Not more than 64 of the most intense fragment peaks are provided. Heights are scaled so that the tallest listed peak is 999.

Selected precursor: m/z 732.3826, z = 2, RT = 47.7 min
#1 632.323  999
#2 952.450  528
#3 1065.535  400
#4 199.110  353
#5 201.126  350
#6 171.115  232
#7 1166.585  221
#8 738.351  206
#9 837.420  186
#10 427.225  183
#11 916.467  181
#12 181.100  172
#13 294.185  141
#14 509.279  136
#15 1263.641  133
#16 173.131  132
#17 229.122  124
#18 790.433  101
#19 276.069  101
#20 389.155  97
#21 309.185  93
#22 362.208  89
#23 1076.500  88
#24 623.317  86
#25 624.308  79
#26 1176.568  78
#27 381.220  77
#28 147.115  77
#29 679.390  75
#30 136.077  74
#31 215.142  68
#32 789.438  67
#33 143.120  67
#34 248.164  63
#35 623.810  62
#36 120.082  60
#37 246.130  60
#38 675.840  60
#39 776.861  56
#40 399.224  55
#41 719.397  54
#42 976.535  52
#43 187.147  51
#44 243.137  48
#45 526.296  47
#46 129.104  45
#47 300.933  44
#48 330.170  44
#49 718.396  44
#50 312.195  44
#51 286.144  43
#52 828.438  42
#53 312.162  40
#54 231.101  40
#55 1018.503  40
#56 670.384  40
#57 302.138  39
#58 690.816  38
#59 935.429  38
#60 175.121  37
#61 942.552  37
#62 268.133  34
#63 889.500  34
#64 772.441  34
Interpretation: LSPTIDVNDFNTK
P(correct): 0.99
Also possible: none found
Cleavages seen: 12 of 12 | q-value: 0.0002 | Measured neutral mass: 1462.751 Da
What each peak is:
* 120.082 = F immonium
* 129.104 = y1-H2O
* 147.115 = y1
* 171.115 = internal PT-CO
* 173.131 = a2
* 181.100 = internal PT-H2O
* 187.147 = internal TI-CO
* 199.110 = internal PT
* 201.126 = b2
* 215.142 = internal TI
* 229.122 = internal ID
* 248.164 = y2
* 268.133 = internal SPT-H2O
* 286.144 = internal SPT
* 294.185 = internal PTI-H2O
* 312.162 = internal TID-H2O
* 312.195 = internal PTI
* 330.170 = internal TID
* 362.208 = y3
* 381.220 = b4-H2O
* 427.225 = internal PTID
* 509.279 = y4
* 526.296 = internal PTIDV
* 623.317 = y11-H2O²⁺
* 623.810 = y11-NH3²⁺
* 624.308 = y5
* 632.323 = y11²⁺
* 675.840 = y12²⁺
* 738.351 = y6
* 837.420 = y7
* 935.429 = y8-NH3
* 952.450 = y8
* 1065.535 = y9
* 1166.585 = y10
* 1263.641 = y11

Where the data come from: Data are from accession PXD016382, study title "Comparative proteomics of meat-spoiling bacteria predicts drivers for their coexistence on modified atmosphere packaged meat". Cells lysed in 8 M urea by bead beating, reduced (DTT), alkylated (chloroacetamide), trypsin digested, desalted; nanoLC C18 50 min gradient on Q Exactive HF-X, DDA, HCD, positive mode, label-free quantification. Sample details: material: bacterial cells; medium: meat simulation medium; time: exponential growth phase. Protease for the digest: trypsin. Acquisition details: instrument Q Exactive HF-X, fragmentation HCD.